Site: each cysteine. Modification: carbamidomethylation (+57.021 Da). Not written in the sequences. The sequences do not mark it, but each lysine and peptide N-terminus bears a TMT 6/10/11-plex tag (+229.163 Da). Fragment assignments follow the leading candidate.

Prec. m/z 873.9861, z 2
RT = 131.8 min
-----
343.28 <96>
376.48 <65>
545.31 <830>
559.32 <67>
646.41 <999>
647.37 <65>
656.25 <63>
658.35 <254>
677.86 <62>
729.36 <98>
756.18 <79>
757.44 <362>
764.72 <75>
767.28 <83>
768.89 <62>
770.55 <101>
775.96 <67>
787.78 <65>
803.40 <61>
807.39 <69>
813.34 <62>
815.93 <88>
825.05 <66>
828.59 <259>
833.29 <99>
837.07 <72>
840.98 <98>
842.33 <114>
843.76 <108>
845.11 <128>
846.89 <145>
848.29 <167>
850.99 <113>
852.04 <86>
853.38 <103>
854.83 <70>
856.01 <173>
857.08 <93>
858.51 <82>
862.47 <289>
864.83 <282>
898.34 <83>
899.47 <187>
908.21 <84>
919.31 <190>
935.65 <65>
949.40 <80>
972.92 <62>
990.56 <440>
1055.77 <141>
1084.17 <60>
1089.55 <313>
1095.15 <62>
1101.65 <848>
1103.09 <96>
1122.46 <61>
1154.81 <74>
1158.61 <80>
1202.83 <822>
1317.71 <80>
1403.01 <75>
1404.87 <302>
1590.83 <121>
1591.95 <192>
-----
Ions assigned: 646.41: y6, 848.29: y8 +SD, 919.31: y9 +A, 990.56: y10 +A, 1089.55: y11 +V, 1202.83: y12 +I, 1317.71: y13 +D, 1404.87: y14 +S, 343.28: b1 +L, 545.31: b3 +SD, 658.35: b4 +I, 757.44: b5 +V, 828.59: b6 +A, 899.47: b7 +A, 1101.65: b9 +SD, 1158.61: b10 +G, 729.36: a5, 864.83: prec-18^2, 647.37: y6 isotope
Proposed peptide: LSDIVAASDGIMVAR [0.99]
Molecular formula: C72[13C]4H132N19[15N]O24S
Mass error: +1.6 ppm
Cleavages seen: 9 of 14
Neutral mass: 1745.958 Da

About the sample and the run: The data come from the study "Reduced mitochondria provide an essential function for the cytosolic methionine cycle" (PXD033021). The material is from Paratrimastix pyriformis. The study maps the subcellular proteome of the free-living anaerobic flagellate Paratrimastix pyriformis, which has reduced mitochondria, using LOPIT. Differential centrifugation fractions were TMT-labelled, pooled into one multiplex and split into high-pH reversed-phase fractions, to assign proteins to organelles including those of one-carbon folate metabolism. The sample: material: cells; tmt channels: differential centrifugation subcellular fractions (LOPIT). The peptides result from digestion with trypsin. For these measurements the instrument was Orbitrap Fusion and fragmentation was done by CID. MS2 resolution: low (0.5 m/z tolerance).